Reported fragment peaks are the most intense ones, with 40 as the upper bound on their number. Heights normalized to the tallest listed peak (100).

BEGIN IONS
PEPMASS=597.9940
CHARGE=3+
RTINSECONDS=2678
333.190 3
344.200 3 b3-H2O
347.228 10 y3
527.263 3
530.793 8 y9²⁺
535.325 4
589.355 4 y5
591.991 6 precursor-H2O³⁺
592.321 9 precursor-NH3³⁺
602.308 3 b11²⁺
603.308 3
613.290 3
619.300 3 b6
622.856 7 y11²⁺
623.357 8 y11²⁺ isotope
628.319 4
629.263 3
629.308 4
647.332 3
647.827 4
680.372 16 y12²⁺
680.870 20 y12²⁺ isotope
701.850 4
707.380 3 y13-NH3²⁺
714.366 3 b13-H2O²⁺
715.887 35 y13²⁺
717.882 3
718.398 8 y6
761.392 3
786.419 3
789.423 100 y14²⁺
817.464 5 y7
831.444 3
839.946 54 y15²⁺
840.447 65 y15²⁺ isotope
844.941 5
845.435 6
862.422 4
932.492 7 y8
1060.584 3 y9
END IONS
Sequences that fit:
1. LTFADALKDVEEISIK - 99%
Modified residues: none | Elemental formula: C81H134N18O27 | Explained intensity: 86% | Bonds covered: 12 of 15 | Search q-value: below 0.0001 | Observed mass: 1790.960 Da | Residues the ladder does not order: E12-I13, S14-K16

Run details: Species: Flavobacterium sp. F52. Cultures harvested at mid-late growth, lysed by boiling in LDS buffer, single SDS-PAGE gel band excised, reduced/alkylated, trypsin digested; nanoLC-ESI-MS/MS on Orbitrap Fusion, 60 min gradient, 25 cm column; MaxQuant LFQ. Recorded for this sample: strain: DSM2064 (UW101); material: whole cells; medium: minimal A medium with glucose. The proteins underwent trypsin digestion. Data acquired on Orbitrap Fusion.